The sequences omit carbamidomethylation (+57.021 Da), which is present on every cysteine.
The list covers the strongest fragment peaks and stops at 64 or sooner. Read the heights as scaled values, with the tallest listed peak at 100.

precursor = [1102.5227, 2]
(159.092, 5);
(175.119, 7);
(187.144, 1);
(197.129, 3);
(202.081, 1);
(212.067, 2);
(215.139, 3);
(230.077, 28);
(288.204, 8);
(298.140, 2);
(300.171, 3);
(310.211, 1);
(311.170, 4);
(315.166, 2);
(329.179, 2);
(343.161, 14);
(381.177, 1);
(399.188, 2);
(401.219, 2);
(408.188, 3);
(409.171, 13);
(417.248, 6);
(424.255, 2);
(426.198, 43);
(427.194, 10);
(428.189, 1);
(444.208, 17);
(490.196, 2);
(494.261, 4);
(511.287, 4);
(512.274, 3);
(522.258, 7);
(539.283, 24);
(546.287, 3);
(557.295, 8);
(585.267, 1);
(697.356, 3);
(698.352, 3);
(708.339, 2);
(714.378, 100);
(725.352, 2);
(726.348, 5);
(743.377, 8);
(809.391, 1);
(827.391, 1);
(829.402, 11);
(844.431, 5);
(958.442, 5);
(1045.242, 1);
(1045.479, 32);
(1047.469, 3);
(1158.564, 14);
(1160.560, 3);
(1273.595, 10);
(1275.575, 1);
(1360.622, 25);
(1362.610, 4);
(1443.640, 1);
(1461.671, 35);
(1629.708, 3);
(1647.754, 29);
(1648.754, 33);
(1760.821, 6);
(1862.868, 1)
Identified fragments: 159.092 imm. W; 175.119 y1+; 187.144 int LT-CO; 197.129 int LT-H2O; 202.081 a2+; 212.067 b2-H2O+; 215.139 int LT; 230.077 b2+; 288.204 y2+; 298.140 int PAE; 300.171 int LW; 315.166 a3+; 343.161 b3+; 401.219 int TLW; 417.248 y3+; 426.198 b4-H2O+; 444.208 b4+; 490.196 int WTSD; 539.283 b5-H2O+; 546.287 y4+; 557.295 b5+; 697.356 y6-NH3+; 714.378 y6+; 726.348 b6-NH3+; 743.377 b6+; 827.391 b7-NH3+; 829.402 y7+; 844.431 b7+; 958.442 y8+; 1045.479 y9+; 1158.564 y10+; 1273.595 y11+; 1360.622 y12+; 1461.671 y13+; 1647.754 y14+; 1648.754 y14+ isotope; 1760.821 y15+
Top hit: DNLTLWTSDISEDPAEEIR (99%)
Calculated monoisotopic mass: 2203.0281 Da
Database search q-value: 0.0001

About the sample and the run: Proteolysis: trypsin. Instrument for these spectra: Q Exactive.